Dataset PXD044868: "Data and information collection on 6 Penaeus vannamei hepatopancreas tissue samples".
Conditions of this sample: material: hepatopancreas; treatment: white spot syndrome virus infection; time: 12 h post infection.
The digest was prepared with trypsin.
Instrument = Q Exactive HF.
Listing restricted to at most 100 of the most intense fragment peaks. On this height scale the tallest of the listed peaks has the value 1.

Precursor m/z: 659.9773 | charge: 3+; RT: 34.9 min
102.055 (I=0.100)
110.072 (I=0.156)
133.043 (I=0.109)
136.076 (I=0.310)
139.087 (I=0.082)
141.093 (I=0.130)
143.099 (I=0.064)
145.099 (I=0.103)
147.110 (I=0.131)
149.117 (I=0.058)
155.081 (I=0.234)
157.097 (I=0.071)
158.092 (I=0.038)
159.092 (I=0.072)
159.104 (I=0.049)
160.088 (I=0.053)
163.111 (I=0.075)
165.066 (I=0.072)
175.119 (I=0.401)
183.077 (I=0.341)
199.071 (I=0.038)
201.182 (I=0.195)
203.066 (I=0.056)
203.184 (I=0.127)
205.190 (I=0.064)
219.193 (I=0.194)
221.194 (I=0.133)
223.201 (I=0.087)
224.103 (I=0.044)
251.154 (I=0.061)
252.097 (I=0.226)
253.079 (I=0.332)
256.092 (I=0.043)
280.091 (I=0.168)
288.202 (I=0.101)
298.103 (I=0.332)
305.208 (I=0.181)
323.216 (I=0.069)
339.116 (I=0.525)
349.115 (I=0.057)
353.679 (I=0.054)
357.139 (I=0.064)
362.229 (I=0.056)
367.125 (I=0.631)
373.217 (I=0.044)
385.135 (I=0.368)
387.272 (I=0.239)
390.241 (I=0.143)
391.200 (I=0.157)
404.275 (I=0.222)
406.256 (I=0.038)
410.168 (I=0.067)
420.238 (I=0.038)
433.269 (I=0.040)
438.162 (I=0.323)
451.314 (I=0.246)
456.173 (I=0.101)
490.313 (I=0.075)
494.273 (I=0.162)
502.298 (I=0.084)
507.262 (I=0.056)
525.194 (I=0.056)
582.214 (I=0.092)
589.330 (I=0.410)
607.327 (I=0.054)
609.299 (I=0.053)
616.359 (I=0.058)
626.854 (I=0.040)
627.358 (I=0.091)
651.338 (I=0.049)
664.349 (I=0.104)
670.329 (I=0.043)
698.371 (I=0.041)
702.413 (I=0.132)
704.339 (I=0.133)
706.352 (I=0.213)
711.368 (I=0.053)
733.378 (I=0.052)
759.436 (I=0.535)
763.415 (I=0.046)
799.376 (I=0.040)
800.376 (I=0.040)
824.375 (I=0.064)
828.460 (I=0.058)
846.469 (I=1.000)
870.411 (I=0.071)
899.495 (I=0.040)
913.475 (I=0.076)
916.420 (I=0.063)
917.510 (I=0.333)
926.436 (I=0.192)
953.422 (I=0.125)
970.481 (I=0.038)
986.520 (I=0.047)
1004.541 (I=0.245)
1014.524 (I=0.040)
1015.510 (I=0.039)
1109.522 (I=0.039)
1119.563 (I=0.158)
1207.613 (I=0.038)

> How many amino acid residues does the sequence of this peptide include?
Peptide length = 16 residues.

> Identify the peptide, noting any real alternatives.
#1 [iTRAQ8plex]-GSSAGC[Carbamidomethyl]EVGYPDAFTR, firm

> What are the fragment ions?
589.330 b4-H2O
175.119 y1
136.076 imm Y
706.352 y6
926.436 y8
494.273 y4
953.422 b7
133.043 imm C(cam)
664.349 b5
102.055 imm E
824.375 b6
362.229 b1
607.327 b4
353.679 y6^2
609.299 y5
1109.522 b9
158.092 y1-NH3

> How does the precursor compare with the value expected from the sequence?
From the calculated m/z, 659.9808, an error of -5.3 ppm follows.

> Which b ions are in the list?
b1, b4, b5, b6, b7 and b9.

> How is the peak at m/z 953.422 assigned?
m/z 953.422 corresponds to b7, i.e. the first 7 residues (GSSAGCE), charge 1+.

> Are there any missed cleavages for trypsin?
Zero.